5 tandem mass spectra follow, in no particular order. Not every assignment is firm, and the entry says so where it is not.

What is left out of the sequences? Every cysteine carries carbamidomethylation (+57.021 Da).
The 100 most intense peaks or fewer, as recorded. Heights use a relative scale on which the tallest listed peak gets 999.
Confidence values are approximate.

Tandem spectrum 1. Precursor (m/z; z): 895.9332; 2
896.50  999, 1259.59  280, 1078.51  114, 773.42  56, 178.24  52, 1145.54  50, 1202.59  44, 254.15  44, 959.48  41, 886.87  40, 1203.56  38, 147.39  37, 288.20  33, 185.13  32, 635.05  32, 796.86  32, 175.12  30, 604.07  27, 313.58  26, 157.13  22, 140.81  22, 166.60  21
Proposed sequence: ALSLM[Oxidation]GGGEGEGGELELR (90%)
Theoretical neutral mass: 1789.8516 Da
Assigned peaks: y1 = 175.12 | y2 = 288.20 | y7 = 773.42 | y9 = 959.48 | y11 = 1145.54 | y13 = 1259.59 | b2 = 185.13 | b3-H2O = 254.15 | a2 = 157.13

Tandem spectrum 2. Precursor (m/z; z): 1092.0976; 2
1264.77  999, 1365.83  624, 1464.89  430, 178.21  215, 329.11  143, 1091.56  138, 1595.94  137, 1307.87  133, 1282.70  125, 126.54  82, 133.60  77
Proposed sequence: SDGSIQMVTPVNPLFLVLPR (60%)
Assigned peaks: y11 = 1264.77 | y12 = 1365.83 | y13 = 1464.89 | y14 = 1595.94 | b4-H2O = 329.11

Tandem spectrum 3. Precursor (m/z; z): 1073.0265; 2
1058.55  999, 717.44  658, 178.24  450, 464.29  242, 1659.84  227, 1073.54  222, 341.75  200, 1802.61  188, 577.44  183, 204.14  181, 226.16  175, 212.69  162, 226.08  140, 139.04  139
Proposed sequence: NAMGLCQLAQPDEPGVFIGK (60%)
Assigned peaks: y2 = 204.14 | y4 = 464.29 | y7 = 717.44 | y10 = 1058.55

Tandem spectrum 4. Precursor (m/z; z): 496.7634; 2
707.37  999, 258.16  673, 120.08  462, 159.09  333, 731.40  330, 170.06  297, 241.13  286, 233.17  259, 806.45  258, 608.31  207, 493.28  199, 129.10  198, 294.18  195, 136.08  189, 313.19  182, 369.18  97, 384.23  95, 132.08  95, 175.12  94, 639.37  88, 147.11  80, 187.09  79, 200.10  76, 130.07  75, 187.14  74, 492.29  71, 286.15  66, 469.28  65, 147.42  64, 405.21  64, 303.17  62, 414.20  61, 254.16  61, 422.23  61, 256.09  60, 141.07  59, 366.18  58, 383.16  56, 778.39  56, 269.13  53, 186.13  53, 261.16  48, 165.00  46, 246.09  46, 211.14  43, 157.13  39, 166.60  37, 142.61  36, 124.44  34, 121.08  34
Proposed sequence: WVVDAQFK (99%)
Theoretical neutral mass: 991.5127 Da
Assigned peaks: y1 = 147.11 | y2 = 294.18 | y3 = 422.23 | y4 = 493.28 | y5 = 608.31 | y6 = 707.37 | y7 = 806.45 | b2 = 286.15 | y1-H2O = 129.10 | y3-NH3 = 405.21 | a2 = 258.16 | internal-AQ = 200.10 | internal-VDAQ = 414.20 | imm. F = 120.08 | imm. W = 159.09 | imm. F isotope = 121.08

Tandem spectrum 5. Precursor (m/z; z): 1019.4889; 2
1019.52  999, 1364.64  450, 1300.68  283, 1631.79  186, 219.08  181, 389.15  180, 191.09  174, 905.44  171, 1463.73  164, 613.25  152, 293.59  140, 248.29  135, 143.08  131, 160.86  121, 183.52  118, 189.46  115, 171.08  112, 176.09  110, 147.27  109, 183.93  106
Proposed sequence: SMSTPAVAQM[Oxidation]LSTMLYYK (90%)
Theoretical neutral mass: 2036.9621 Da
Assigned peaks: y7 = 905.44 | y11 = 1364.64 | y12 = 1463.73 | y14 = 1631.79 | b2 = 219.08 | b4-H2O = 389.15 | a2 = 191.09

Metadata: The study covers Spodoptera frugiperda and Trichoplusia ni. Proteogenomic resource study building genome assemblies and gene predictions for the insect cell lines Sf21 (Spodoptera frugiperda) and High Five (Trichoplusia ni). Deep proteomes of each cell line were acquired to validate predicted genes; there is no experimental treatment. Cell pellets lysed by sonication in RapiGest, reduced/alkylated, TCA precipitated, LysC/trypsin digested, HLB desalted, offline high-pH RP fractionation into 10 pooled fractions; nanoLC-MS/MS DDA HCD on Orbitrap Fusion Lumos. Proteolysis: trypsin. Processing: isotope clusters collapsed and converted to charge 1; other peaks left as measured.